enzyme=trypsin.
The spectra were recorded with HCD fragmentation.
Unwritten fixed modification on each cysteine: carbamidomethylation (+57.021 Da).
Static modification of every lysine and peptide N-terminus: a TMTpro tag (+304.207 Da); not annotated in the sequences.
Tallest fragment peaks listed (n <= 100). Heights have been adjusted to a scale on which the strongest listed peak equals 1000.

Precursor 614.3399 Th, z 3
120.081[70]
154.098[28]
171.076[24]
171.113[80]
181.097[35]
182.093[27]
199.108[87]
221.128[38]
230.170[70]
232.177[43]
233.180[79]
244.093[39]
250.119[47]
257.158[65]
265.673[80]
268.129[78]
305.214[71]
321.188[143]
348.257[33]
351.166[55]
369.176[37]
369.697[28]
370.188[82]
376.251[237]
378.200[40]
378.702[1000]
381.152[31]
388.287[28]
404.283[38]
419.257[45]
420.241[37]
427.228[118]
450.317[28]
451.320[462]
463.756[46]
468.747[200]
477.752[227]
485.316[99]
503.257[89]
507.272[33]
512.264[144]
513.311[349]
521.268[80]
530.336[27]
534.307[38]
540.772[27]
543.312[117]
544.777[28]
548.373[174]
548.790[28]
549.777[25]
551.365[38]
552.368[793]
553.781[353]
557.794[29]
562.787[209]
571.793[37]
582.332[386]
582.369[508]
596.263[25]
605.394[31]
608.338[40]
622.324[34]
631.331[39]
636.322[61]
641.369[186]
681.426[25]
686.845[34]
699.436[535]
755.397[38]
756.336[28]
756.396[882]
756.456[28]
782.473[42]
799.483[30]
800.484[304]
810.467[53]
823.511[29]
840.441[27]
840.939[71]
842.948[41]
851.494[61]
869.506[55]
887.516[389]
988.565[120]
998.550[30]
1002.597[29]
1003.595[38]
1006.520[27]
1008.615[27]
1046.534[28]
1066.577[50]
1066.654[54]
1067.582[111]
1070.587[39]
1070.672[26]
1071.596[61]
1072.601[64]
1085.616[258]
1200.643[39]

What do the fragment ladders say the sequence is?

The precursor at m/z 614.3399 with charge 3+ has a neutral mass of 1839.998 Da.

y series, reading in from the C-terminus, initial value water plus a proton (19.018):
y1 451.320: +432.302 = K(+304.21)
y2 552.368: +101.048 = T
y3 699.436: +147.068 = F
y4 800.484: +101.048 = T
y5 887.516: +87.032 = S
y6 988.565: +101.049 = T
y7 1085.616: +97.051 = P
y8 1200.643: +115.027 = D
What remains between the final y ion and the whole peptide (MH+)? 640.36 = a gap that this step does not resolve

The b series is read from the N-terminus and starts from a proton (1.007):
b1 376.251: +375.244 = A with the terminal +304.21
b2 513.311: +137.060 = H
b3 641.369: +128.058 = Q
b4 756.396: +115.027 = D

The peptide comes out as AHQDPTSTFTK, calculated mass 1839.998 Da.

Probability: 99%
Peak assignments: 120.081: immonium F, 171.113: PT-CO internal, 181.097: PT-H2O internal, 199.108: PT internal, 244.093: QD internal, 257.158: b2++, 305.214: intact tag, 321.188: b3++, 348.257: a1, 369.697: b4-H2O++, 370.188: b4-NH3++, 376.251: b1, 378.702: b4++, 381.152: HQD internal, 427.228: b5++, 451.320: y1, 468.747: b6-H2O++, 477.752: b6++, 485.316: a2, 512.264: b7-H2O++, 513.311: b2, 521.268: b7++, 534.307: y7-H2O++, 543.312: y7++, 552.368: y2, 562.787: b8-H2O++, 571.793: b8++, 608.338: parent-H2O+++, 636.322: b9-H2O++, 641.369: b3, 681.426: y3-H2O, 686.845: b10-H2O++, 699.436: y3, 756.396: b4, 782.473: y4-H2O, 800.484: y4, 869.506: y5-H2O, 887.516: y5, 988.565: y6, 1085.616: y7, 1200.643: y8